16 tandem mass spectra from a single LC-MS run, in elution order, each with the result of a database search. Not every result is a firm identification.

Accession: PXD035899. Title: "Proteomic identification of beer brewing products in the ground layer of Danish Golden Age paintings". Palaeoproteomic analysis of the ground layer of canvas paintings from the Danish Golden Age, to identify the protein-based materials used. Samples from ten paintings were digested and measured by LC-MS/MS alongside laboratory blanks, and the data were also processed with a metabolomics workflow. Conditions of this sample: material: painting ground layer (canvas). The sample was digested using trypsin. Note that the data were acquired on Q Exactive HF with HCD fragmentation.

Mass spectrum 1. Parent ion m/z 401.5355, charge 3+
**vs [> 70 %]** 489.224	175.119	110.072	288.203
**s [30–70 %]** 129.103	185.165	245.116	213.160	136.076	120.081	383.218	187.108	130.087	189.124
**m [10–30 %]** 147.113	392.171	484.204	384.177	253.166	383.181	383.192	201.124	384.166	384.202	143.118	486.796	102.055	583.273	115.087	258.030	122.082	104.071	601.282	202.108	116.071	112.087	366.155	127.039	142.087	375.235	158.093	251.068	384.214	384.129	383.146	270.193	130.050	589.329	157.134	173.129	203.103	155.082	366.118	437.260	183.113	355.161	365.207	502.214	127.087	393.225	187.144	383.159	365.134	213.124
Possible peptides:
1. EGK[Carboxymethyl]EVLPGC[Carbamidomethyl]R (confidence 0.70)
Neutral mass: 1201.585 Da
Peaks accounted for:
a1: 102.055
R-NH3 immonium: 112.087
y1-NH3: 158.093
y1: 175.119
y4++: 245.116
b3-H2O: 355.161
y3: 392.171
b4-H2O: 484.204
y4: 489.224
b4: 502.214
b5-H2O: 583.273
b5: 601.282

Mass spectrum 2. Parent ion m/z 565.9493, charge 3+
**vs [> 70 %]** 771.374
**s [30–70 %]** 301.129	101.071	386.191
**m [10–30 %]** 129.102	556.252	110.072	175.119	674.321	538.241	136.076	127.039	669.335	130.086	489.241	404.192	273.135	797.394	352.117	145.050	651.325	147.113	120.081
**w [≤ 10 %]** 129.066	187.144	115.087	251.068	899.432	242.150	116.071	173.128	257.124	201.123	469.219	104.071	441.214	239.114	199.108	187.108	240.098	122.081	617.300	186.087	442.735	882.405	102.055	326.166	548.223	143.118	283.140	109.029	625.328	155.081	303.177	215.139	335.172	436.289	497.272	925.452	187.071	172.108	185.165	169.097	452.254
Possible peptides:
1. HYPASLQQPGQGQ[Deamidated]QR (confidence 0.85)
2. HYPASLQQPGQGQQ[Deamidated]R (confidence 0.10)
The site of the modification is ambiguous.
Neutral mass: 1694.826 Da
Peaks accounted for for the leading candidate:
Q immonium: 101.071
H immonium: 110.072
Y immonium: 136.076
int(PG): 155.081
int(PA): 169.097
int(SL-CO): 173.128
y1: 175.119
int(GQ): 186.087
int(GQ[Deamidated]): 187.071
int(SL): 201.123
int(LQ): 242.150
int(QQ): 257.124
a2: 273.135
int(QPG): 283.140
b2: 301.129
y2: 303.177
b6-H2O++: 326.166
b6++: 335.172
y7++: 386.191
b4: 469.219
y4: 489.241
int(PASLQ): 497.272
b5-H2O: 538.241
b5: 556.252
y5: 617.300
int(PASLQQ): 625.328
b6-H2O: 651.325
b6: 669.335
y6: 674.321
y7: 771.374
b7: 797.394
y8-NH3: 882.405
y8: 899.432
b8: 925.452

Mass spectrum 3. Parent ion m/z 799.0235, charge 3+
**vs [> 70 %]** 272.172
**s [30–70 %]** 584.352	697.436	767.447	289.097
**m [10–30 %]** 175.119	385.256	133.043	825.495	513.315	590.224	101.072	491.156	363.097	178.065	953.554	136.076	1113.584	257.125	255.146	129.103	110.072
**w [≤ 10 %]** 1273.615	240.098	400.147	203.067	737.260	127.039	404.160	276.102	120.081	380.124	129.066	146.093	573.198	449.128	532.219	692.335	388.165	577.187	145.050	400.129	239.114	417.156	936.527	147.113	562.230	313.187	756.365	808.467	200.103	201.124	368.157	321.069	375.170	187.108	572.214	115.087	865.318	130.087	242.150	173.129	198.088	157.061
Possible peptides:
1. SDC[Carbamidomethyl]QVM[Oxidation]QQQC[Carbamidomethyl]C[Carbamidomethyl]QQLAQIPR as its M+1 isotope (confidence 0.95)
Neutral mass: 2394.049 Da (M+1 peak)
Peaks accounted for:
Q immonium: 101.072
C(cam) immonium: 133.043
y1: 175.119
int(AQ): 200.103
b2: 203.067
int(QL): 242.150
y2-NH3: 255.146
int(QQ): 257.125
y2: 272.172
int(M[Oxidation]Q): 276.102
int(C[Carbamidomethyl]Q): 289.097
int(QLA): 313.187
int(C[Carbamidomethyl]C[Carbamidomethyl]): 321.069
b3: 363.097
int(QVM[Oxidation]): 375.170
y3: 385.256
int(C[Carbamidomethyl]QV): 388.165
int(M[Oxidation]QQ): 404.160
int(QQC[Carbamidomethyl]): 417.156
int(QC[Carbamidomethyl]C[Carbamidomethyl]): 449.128
b4: 491.156
y4: 513.315
int(M[Oxidation]QQQ): 532.219
a5: 562.230
b5-H2O: 572.214
b5-NH3: 573.198
int(QQC[Carbamidomethyl]C[Carbamidomethyl]): 577.187
y5: 584.352
b5: 590.224
y6: 697.436
b6: 737.260
y7-NH3: 808.467
y7: 825.495
b7: 865.318
y8-NH3: 936.527
y8: 953.554
y9: 1113.584
y10: 1273.615

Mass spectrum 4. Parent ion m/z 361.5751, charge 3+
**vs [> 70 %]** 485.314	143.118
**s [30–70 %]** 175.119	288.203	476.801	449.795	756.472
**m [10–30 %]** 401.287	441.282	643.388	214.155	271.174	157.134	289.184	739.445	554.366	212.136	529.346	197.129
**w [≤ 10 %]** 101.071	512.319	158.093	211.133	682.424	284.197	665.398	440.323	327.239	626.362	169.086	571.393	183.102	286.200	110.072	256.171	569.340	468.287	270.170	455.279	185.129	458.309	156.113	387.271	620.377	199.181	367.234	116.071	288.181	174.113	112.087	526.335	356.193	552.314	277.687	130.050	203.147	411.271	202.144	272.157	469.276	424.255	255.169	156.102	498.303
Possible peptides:
1. LAK[Methyl]LNQLLR (confidence 0.90)
Neutral mass: 1081.703 Da
Peaks accounted for:
Q immonium: 101.071
R-NH3 immonium: 112.087
a2: 157.134
y1-NH3: 158.093
y1: 175.119
b2: 185.129
int(AK[Methyl]): 214.155
y2-NH3: 271.174
b5++: 277.687
y2: 288.203
b3: 327.239
int(LNQ): 356.193
y3: 401.287
b4: 440.323
y7-NH3++: 441.282
y7++: 449.795
int(LNQL): 469.276
y8-NH3++: 476.801
y8++: 485.314
int(K[Methyl]LNQ): 498.303
y4-NH3: 512.319
y4: 529.346
b5: 554.366
y5-NH3: 626.362
y5: 643.388
b6-NH3: 665.398
b6: 682.424
y6-NH3: 739.445
y6: 756.472

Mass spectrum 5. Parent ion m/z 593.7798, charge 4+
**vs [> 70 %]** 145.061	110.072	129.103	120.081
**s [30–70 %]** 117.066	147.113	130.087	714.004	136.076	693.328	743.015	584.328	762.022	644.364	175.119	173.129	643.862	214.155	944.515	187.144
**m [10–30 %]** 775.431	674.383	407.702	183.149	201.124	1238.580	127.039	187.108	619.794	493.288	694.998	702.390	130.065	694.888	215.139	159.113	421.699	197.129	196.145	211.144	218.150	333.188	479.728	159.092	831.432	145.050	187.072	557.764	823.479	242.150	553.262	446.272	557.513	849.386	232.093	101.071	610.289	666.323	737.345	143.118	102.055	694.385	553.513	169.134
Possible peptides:
1. SGSGSGRPYHFGEESFREWAK as its M+1 isotope (confidence 0.90)
Protein's organism: Triticum aestivum | Neutral mass: 2371.090 Da (M+1 peak)
Peaks accounted for:
E immonium: 102.055
H immonium: 110.072
a2: 117.066
F immonium: 120.081
y1-H2O: 129.103
y1-NH3: 130.087
Y immonium: 136.076
b2: 145.061
y1: 147.113
W immonium: 159.092
int(GE): 187.072
y2-NH3: 201.124
y2: 218.150
b3: 232.093
y19++++: 557.513
y19++++ isotope: 557.764
y10++: 619.794
y11++: 693.328
y17+++: 694.998
y18+++: 714.004
y19+++: 743.015
y20+++: 762.022
b9: 849.386
y10: 1238.580

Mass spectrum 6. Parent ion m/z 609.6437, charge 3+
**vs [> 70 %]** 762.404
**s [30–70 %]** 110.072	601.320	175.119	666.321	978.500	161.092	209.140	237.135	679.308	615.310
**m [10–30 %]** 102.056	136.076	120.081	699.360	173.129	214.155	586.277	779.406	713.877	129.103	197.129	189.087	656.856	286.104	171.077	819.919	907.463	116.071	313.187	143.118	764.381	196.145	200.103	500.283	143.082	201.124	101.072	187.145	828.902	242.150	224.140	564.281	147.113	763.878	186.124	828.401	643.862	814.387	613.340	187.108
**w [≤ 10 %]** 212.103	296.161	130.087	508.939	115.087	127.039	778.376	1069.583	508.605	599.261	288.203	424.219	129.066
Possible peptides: unassigned
Neutral mass: 1825.909 Da

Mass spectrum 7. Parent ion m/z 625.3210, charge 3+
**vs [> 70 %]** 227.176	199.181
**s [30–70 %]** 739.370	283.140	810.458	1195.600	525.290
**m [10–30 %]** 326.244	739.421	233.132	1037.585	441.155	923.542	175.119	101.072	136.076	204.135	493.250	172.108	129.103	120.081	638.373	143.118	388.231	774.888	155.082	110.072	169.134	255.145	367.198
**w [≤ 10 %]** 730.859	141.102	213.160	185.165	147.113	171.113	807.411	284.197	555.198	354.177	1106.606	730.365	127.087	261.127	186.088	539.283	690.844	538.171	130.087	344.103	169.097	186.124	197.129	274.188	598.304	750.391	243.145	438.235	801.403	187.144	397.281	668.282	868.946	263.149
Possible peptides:
1. M[Oxidation]LNAAFK[Methyl]DTAEITAYGK (confidence 0.30)
Neutral mass: 1872.941 Da
Peaks accounted for:
F immonium: 120.081
y1-H2O: 129.103
y1-NH3: 130.087
Y immonium: 136.076
y1: 147.113
y2-H2O: 186.124
b2-CH4SO: 197.129
y2: 204.135
a2: 233.132
b2: 261.127
y3: 367.198
y4: 438.235
y5: 539.283
y14++: 750.391
y15++: 807.411

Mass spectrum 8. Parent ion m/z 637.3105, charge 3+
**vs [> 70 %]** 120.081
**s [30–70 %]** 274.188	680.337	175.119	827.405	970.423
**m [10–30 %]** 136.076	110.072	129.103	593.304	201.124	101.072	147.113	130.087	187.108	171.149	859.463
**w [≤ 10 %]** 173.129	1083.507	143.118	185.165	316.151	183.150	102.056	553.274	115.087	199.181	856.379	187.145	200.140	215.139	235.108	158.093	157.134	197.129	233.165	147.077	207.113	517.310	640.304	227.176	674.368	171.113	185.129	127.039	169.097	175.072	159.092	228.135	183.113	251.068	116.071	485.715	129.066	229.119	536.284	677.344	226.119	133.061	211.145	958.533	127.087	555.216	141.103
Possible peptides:
1. SSQLHSSQ[Deamidated]NIFSGFDVR (confidence 0.90)
2. SSQLHSSQN[Deamidated]IFSGFDVR (confidence 0.10)
The site of the modification is ambiguous.
Neutral mass: 1908.910 Da
Peaks accounted for for the leading candidate:
Q immonium: 101.072
H immonium: 110.072
F immonium: 120.081
a2: 147.077
y1-NH3: 158.093
b2: 175.072
y1: 175.119
int(NI-CO): 200.140
int(FS-CO): 207.113
int(NI): 228.135
int(FS): 235.108
y2: 274.188
b9++: 485.715
y4: 536.284
b5: 553.274
y5: 593.304
b6: 640.304
y6: 680.337
y7: 827.405
b8: 856.379
b9: 970.423
b10: 1083.507

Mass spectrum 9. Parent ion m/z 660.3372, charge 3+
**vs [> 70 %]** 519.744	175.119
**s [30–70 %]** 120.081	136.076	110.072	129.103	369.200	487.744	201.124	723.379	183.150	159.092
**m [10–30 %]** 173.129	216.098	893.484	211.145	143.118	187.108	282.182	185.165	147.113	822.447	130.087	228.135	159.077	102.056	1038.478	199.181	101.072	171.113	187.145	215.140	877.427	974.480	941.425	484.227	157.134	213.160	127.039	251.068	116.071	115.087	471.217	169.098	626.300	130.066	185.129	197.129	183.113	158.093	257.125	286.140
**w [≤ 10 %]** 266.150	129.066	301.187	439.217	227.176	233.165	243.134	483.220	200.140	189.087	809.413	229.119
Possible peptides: unknown
Neutral mass: 1977.990 Da

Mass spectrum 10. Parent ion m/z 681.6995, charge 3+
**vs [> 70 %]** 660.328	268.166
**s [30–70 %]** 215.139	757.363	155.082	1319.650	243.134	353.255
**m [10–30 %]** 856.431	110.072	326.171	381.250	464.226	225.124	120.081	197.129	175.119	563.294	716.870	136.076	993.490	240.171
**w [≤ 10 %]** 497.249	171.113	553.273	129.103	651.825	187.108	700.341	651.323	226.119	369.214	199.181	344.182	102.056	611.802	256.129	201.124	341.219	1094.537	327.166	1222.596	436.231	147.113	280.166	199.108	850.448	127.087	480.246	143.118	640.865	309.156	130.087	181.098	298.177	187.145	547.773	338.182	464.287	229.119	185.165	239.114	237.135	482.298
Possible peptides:
1. ELTPGLIPGATHVGFGGTYR (confidence 0.99)
Neutral mass: 2042.077 Da | Cleavage: one end was not made by the enzyme
Peaks accounted for:
a1: 102.056
H immonium: 110.072
F immonium: 120.081
int(PG-CO): 127.087
Y immonium: 136.076
int(GL-CO): 143.118
int(PG): 155.082
int(GL): 171.113
y1: 175.119
int(TP-H2O): 181.098
int(TP): 199.108
a2: 215.139
b2-H2O: 225.124
int(PGA): 226.119
int(HV): 237.135
int(TH): 239.114
b2: 243.134
int(TPG): 256.129
int(PGL): 268.166
b3-H2O: 326.171
int(PGAT): 327.166
y2: 338.182
b3: 344.182
int(LTPG): 369.214
int(PGLI): 381.250
int(PGATH): 464.226
b5-H2O: 480.246
y9++: 497.249
y10++: 547.773
y5: 553.273
int(PGATHV): 563.294
y12++: 611.802
y13-H2O++: 651.323
y13-H2O++ isotope: 651.825
y13++: 660.328
y6: 700.341
y14++: 716.870
y7: 757.363
y17++: 850.448
y8: 856.431
y9: 993.490
y10: 1094.537
y12: 1222.596
y13: 1319.650

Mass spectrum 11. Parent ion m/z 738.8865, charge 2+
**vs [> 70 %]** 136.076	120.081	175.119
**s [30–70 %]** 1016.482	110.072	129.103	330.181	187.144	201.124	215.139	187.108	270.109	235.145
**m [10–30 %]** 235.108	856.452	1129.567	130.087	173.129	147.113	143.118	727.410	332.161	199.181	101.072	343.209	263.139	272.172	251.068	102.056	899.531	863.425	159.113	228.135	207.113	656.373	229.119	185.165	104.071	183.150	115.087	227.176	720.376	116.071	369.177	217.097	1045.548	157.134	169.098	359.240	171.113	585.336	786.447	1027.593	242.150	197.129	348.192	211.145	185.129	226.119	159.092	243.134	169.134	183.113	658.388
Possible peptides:
1. FSLLC[Carbamidomethyl]Q[Deamidated]AALEAPR (confidence 0.99)
Neutral mass: 1475.758 Da
Peaks accounted for:
E immonium: 102.056
F immonium: 120.081
y1: 175.119
a2: 207.113
b2-H2O: 217.097
b2: 235.108
y2: 272.172
b3-H2O: 330.181
y3: 343.209
b3: 348.192
y5: 585.336
y6: 656.373
y7: 727.410
y8: 856.452
y9: 1016.482
y10: 1129.567

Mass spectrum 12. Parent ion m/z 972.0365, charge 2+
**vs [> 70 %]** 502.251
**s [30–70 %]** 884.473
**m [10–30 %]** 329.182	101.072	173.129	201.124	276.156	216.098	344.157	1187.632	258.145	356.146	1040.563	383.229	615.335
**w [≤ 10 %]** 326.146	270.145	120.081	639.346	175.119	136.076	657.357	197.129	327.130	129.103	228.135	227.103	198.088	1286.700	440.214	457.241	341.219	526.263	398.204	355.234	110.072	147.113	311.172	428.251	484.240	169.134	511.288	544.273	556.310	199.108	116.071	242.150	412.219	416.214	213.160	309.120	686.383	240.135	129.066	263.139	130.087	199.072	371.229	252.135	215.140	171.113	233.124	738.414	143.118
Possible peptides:
1. TVQSQLVFGVPTALPEEK (confidence 0.99)
Protein's organism: Saccharomyces cerevisiae | Neutral mass: 1942.058 Da | Cleavage: one end was not made by the enzyme
Peaks accounted for:
Q immonium: 101.072
F immonium: 120.081
y1-H2O: 129.103
y1-NH3: 130.087
y1: 147.113
int(VP-CO): 169.134
int(PT-CO): 171.113
a2: 173.129
int(VP): 197.129
int(QS-H2O): 198.088
int(PT): 199.108
b2: 201.124
int(LV): 213.160
int(QS): 216.098
int(PE): 227.103
int(VQ): 228.135
int(QL): 242.150
int(PTA-H2O): 252.135
y2-H2O: 258.145
int(PTA): 270.145
y2: 276.156
b3-H2O: 311.172
int(QSQ-H2O): 326.146
b3: 329.182
int(QLV): 341.219
int(QSQ): 344.157
int(PEE): 356.146
int(PTAL): 383.229
b4-H2O: 398.204
b4: 416.214
int(SQLV): 428.251
int(QSQL): 457.241
y4-H2O: 484.240
y4: 502.251
b5-H2O: 526.263
b5: 544.273
y5: 615.335
b6-H2O: 639.346
b6: 657.357
b7-H2O: 738.414
y8: 884.473
y10: 1040.563
y11: 1187.632
y12: 1286.700

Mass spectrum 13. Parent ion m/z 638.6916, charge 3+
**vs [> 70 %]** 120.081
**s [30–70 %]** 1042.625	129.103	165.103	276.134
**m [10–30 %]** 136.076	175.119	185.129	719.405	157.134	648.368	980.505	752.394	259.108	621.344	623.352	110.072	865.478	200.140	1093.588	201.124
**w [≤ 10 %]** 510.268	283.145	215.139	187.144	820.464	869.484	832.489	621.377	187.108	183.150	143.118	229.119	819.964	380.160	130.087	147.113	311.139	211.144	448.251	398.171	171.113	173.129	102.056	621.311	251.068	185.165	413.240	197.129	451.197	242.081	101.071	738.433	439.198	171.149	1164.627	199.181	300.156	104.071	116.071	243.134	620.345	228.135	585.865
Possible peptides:
1. FQYFSAKPLLASLSK[Carboxymethyl]R (confidence 0.75)
Neutral mass: 1913.053 Da
Peaks accounted for:
Q immonium: 101.071
F immonium: 120.081
Y immonium: 136.076
int(LA-CO): 157.134
int(SL-CO): 173.129
y1: 175.119
int(PL-CO): 183.150
int(LA): 185.129
int(AK): 200.140
int(SL): 201.124
int(PL): 211.144
b2-NH3: 259.108
b2: 276.134
int(YF-CO): 283.145
int(YF): 311.139
int(YFS-H2O): 380.160
int(YFS): 398.171
b3: 439.198
y3: 448.251
y10++: 585.865
y11++: 621.377
y5: 648.368
y6: 719.405
y13++: 738.433
y14++: 819.964
y14++ isotope: 820.464
y7: 832.489
y9: 1042.625

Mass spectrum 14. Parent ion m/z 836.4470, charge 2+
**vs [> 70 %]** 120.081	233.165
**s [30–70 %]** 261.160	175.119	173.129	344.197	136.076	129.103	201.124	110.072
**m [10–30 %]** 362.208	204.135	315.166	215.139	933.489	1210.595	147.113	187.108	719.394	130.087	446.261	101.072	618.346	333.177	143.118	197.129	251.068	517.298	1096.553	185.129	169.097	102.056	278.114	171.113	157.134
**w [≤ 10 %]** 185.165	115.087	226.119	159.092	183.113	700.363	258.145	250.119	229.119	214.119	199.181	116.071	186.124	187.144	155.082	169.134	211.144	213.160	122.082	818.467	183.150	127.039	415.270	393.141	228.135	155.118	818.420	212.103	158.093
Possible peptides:
1. FLTVNYDVTTALEGK as its M+1 isotope (confidence 0.99)
Neutral mass: 1670.879 Da (M+1 peak)
Peaks accounted for:
E immonium: 102.056
F immonium: 120.081
y1-H2O: 129.103
y1-NH3: 130.087
Y immonium: 136.076
y1: 147.113
int(AL-CO): 157.134
int(TV-CO): 173.129
int(TV-H2O): 183.113
int(AL): 185.129
y2-H2O: 186.124
y2-NH3: 187.108
int(LT-CO): 187.144
int(LT-H2O): 197.129
int(TV): 201.124
y2: 204.135
int(VN): 214.119
int(LT): 215.139
a2: 233.165
int(NY-CO): 250.119
b2: 261.160
int(NY): 278.114
y3-H2O: 315.166
y3: 333.177
b3-H2O: 344.197
b3: 362.208
int(NYD): 393.141
y4: 446.261
y5: 517.298
y6: 618.346
y7: 719.394
y8: 818.467
y9: 933.489
y10: 1096.553
y11: 1210.595

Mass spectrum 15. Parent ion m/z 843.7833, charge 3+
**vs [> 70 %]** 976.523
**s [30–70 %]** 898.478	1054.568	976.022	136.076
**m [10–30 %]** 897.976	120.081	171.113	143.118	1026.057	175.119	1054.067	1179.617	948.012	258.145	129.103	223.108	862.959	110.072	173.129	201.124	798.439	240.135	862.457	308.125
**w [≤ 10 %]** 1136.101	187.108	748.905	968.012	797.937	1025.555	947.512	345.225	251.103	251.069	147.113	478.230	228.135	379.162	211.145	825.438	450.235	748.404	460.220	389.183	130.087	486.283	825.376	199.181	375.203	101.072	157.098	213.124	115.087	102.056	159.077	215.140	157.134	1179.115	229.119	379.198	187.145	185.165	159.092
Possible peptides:
1. VASYGVGVAEVTAHISELRNELGR as its M+2 isotope (confidence 0.85)
Neutral mass: 2528.328 Da (M+2 peak)
Peaks accounted for:
E immonium: 102.056
H immonium: 110.072
Y immonium: 136.076
a2: 143.118
b2: 171.113
y1: 175.119
int(GVA): 228.135
b3-H2O: 240.135
b3: 258.145
int(SYG): 308.125
y3: 345.225
int(ASYG): 379.162
a5: 450.235
b5-H2O: 460.220
b5: 478.230
y13++: 748.404
y13++ isotope: 748.905
y14++: 797.937
y14++ isotope: 798.439
y15++: 862.457
y15++ isotope: 862.959
y16++: 897.976
y16++ isotope: 898.478
y17++: 947.512
y17++ isotope: 948.012
y18++: 976.022
y18++ isotope: 976.523
y19++: 1025.555
y19++ isotope: 1026.057
y20++: 1054.067
y20++ isotope: 1054.568
y22++: 1179.115
y22++ isotope: 1179.617

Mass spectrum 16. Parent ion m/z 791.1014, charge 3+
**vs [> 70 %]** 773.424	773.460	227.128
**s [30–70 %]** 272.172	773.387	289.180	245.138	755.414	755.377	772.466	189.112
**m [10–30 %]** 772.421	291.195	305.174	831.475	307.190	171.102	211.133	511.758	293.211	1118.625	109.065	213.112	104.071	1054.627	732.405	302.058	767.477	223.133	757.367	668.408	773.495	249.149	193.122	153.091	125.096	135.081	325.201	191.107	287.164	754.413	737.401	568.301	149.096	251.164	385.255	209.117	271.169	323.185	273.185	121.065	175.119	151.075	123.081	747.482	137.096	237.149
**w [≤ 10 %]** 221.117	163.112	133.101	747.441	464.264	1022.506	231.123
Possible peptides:
1. LLQQC[Carbamidomethyl]DPVSLVSSLVSM[Oxidation]ILPR (confidence 0.85)
Protein's organism: Triticum aestivum | Neutral mass: 2370.282 Da | Cleavage: one end was not made by the enzyme
Peaks accounted for:
y1: 175.119
y2: 272.172
y3: 385.255
y6-CH4SO: 668.408
y6: 732.405
y7-CH4SO: 767.477
y7: 831.475
y10-CH4SO: 1054.627
y10: 1118.625